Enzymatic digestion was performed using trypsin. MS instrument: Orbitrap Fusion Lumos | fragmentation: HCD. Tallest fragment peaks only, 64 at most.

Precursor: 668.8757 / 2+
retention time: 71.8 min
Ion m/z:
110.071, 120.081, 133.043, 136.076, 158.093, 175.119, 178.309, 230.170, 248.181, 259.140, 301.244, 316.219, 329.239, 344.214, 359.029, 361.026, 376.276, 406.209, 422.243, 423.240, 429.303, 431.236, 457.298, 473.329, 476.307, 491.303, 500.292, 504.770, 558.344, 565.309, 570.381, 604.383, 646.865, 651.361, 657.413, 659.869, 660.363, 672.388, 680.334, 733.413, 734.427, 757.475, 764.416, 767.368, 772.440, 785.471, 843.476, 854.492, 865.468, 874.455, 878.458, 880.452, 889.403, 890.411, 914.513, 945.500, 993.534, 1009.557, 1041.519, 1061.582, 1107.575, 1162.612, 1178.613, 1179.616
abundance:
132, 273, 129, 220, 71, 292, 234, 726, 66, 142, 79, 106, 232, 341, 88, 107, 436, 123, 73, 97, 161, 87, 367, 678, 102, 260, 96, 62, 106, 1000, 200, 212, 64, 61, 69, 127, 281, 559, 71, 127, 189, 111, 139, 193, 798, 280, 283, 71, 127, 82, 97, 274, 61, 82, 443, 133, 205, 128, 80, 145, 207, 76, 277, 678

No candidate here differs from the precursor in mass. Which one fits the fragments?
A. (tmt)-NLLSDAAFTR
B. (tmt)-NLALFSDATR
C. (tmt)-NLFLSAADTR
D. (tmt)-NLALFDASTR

A = (tmt)-NLLSDAAFTR. For the b and y ions, the match counts are 14 for A, 7 for B, 7 for C and 7 for D.

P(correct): 0.99
Peak assignments: 175.119 is y1, 565.309 is y5, 680.334 is y6, 767.368 is y7, 880.452 is y8, 993.534 is y9, 344.214 is b1, 457.298 is b2, 570.381 is b3, 657.413 is b4, 772.440 is b5, 843.476 is b6, 914.513 is b7, 1061.582 is b8, 158.093 is y1-NH3, 259.140 is y2-NH3, 406.209 is y3-NH3, 316.219 is a1, 429.303 is a2, 659.869 is precursor-H2O^2, 660.363 is precursor-NH3^2, 120.081 is imm. F, 230.170 is cleaved tag